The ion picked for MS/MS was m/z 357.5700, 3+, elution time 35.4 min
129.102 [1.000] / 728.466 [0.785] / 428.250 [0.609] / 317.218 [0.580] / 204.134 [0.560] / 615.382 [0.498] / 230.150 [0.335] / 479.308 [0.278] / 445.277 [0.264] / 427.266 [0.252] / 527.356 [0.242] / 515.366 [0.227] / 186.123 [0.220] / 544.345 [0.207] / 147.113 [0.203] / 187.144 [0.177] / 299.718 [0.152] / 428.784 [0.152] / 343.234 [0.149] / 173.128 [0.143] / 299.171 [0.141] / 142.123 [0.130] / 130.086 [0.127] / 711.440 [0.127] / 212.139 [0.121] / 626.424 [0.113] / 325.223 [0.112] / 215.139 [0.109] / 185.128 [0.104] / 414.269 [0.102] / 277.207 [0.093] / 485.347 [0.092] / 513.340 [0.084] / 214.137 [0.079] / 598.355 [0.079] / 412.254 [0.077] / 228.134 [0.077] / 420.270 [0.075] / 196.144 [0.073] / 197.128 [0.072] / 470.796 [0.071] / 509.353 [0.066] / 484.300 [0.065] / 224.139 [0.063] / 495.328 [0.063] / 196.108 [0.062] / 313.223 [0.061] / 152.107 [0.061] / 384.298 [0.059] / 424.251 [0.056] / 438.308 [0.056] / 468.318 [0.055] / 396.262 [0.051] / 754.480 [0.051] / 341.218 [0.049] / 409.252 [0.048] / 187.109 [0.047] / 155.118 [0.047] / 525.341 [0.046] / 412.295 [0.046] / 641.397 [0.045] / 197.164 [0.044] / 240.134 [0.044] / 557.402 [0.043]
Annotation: y1 at 147.113 | y2 at 204.134 | y3 at 317.218 | y4 at 445.277 | y5 at 544.345 | y6 at 615.382 | y7 at 728.466 | y8^2 at 428.784 | y9^2 at 479.308 | b2 at 215.139 | b3 at 343.234 | b5 at 527.356 | b6 at 626.424 | b7 at 754.480 | y1-H2O at 129.102 | y1-NH3 at 130.086 | y2-H2O at 186.123 | y2-NH3 at 187.109 | y4-H2O at 427.266 | y4-NH3 at 428.250 | y6-NH3 at 598.355 | y7-NH3 at 711.440 | y8-NH3^2 at 420.270 | y9-NH3^2 at 470.796 | b2-H2O at 197.128 | b3-H2O at 325.223 | b4-H2O at 438.308 | a2 at 187.144 | int. LA at 185.128 | int. TK-H2O at 212.139 | int. VQ at 228.134 | int. TK at 230.150 | int. AVQ at 299.171 | int. KLA at 313.223 | int. VQI at 341.218 | int. LAVQ at 412.254 | int. KLAV at 412.295 | int. TKLA at 414.269
Peptide call: LTKLAVQIGK
Est. probability: 99%
Modifications: none
Molecular formula: C49H91N13O13
Monoisotopic mass: 1069.6859 Da
Precursor mass error: +2.1 ppm
Cleavages seen: 9 of 9
Neutral mass: 1069.688 Da

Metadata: Sample: Homo sapiens. Enzyme: trypsin. Spectra were acquired by HCD fragmentation.